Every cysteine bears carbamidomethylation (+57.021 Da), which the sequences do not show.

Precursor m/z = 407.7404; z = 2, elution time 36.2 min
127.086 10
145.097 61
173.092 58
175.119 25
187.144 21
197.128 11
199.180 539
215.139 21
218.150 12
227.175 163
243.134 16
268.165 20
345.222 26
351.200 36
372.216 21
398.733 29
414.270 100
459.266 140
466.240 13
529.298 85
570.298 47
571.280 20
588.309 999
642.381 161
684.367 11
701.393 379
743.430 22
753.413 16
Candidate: IIENGIR, probability 0.90
Formula: C35H63N11O11 | Protein match: Pre-mRNA-splicing factor cdc5 (cdc5, P39964) | Protein positions: 256-262 | Organism: Schizosaccharomyces pombe | Precursor neutral mass: 813.466 Da | Order not shown by the fragments: G5-I6
Fragment ions:
m/z 175.119: y1
m/z 199.180: a2
m/z 215.139: internal IE-CO
m/z 227.175: b2
m/z 243.134: internal IE
m/z 345.222: y3
m/z 351.200: y6²⁺
m/z 398.733: prec-H2O²⁺
m/z 459.266: y4
m/z 570.298: y5-H2O
m/z 571.280: y5-NH3
m/z 588.309: y5
m/z 684.367: y6-NH3
m/z 701.393: y6

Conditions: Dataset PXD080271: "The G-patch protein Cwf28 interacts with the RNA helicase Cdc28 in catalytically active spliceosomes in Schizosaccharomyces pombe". The analysed material came from Schizosaccharomyces pombe. Sample details: strain: h- cwf28-TAP::KanMX4; genotype: Cwf28 C-terminally TAP-tagged; material: tandem affinity purification eluate from cells; treatment: bait: Cwf28-TAP; medium: YE + 5S, 32 °C; extract: tandem affinity purification, tryptic digest. Protein cleavage by trypsin. Recorded with HCD fragmentation (instrument: LTQ Orbitrap Elite).